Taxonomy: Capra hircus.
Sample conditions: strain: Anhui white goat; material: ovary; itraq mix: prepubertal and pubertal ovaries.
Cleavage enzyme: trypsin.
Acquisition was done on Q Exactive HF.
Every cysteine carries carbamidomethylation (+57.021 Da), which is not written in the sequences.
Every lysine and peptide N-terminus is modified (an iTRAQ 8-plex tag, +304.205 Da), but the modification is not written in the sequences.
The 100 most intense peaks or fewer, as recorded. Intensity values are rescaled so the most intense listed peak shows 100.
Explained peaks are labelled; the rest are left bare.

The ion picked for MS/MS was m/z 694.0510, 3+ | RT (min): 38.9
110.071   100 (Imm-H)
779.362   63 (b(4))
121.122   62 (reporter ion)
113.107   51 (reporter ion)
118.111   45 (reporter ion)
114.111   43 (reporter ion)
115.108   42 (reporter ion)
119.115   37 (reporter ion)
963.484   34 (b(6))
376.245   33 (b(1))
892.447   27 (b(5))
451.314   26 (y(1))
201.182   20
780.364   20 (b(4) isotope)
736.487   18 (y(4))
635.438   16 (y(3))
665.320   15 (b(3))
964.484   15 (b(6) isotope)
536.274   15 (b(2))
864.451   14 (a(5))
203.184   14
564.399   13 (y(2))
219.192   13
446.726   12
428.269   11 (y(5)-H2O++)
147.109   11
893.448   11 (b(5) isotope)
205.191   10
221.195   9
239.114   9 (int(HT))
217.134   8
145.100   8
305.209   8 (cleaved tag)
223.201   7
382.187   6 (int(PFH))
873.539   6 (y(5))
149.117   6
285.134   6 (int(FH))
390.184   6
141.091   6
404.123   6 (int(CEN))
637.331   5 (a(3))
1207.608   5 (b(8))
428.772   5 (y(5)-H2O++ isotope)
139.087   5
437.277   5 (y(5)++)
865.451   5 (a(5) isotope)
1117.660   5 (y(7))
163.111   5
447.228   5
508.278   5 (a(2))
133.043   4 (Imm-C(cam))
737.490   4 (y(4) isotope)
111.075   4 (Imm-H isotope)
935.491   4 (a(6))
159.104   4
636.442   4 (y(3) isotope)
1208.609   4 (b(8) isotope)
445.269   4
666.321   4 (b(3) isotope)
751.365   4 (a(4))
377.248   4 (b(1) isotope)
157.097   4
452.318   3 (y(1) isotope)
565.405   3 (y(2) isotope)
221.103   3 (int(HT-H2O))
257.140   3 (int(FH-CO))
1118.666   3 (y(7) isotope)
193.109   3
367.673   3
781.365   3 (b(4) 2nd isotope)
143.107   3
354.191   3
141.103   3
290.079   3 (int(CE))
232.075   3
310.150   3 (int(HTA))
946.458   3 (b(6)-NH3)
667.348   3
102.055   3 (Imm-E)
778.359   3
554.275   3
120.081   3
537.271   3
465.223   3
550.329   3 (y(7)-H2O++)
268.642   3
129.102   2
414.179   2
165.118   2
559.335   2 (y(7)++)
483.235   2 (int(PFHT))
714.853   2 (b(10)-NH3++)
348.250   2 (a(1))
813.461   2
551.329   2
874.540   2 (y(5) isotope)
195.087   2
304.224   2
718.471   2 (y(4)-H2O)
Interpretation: ACENLAPFHTALK, probability 0.99
Elemental formula: C79[13C]14H150N24[15N]2O25S
Monoisotopic mass: 2079.1397 Da
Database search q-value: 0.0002
Order not fixed by the main ion series: P7-F8